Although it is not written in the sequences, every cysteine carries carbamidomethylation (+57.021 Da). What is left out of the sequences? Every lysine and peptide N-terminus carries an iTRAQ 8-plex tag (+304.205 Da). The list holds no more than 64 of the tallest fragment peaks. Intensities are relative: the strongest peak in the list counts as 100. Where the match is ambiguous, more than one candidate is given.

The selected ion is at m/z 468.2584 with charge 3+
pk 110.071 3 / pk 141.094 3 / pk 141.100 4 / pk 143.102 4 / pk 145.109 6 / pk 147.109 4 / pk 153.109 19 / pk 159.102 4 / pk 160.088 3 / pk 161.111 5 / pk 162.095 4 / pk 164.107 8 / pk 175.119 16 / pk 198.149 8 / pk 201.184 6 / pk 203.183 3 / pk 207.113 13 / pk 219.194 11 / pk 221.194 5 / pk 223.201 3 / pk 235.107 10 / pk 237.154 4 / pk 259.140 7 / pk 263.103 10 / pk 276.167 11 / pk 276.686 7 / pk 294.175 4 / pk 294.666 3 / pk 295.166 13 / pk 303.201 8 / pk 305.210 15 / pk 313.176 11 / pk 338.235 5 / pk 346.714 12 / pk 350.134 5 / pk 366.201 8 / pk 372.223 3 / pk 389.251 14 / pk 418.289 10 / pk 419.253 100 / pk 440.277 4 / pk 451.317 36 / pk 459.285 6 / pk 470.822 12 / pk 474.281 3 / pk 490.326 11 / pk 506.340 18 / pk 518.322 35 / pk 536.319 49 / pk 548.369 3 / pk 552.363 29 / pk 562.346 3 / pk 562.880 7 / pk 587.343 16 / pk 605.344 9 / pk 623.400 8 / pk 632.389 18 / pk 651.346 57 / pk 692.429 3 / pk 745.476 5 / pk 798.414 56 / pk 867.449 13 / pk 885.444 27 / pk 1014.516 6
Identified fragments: 175.119 (y1 +R) | 276.167 (y2 +T) | 389.251 (y3 +L) | 536.319 (y4 +F) | 651.346 (y5 +D) | 798.414 (y6 +F) | 885.444 (y7 +S) | 419.253 (b1 +N) | 518.322 (b2 +V) | 867.449 (b5 +SFD) | 1014.516 (b6 +F) | 259.140 (y2-NH3) | 372.223 (y3-NH3) | 587.343 (b3-H2O) | 490.326 (a2) | 207.113 (int SF-CO) | 235.107 (int SF) | 263.103 (int FD) | 350.134 (int SFD) | 305.210 (intact tag)
Suggested sequence: NVSFDFLTR [0.99]
Molecular formula: C57[13C]7H99N16[15N]O18 | Calculated mass: 1401.7559 Da | Protein match: Mitochondrial carrier protein (PTTT1_LOCUS52656, A0A8J9X936) | Location: 178-186 | Taxon: Phaeodactylum tricornutum | Residues the ladder does not order: none

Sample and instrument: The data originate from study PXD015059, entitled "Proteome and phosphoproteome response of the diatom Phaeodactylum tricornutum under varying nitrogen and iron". Taxon: Phaeodactylum tricornutum. The sample: material: cells. Digestion enzyme: trypsin. Acquisition instrument: LTQ Orbitrap Velos.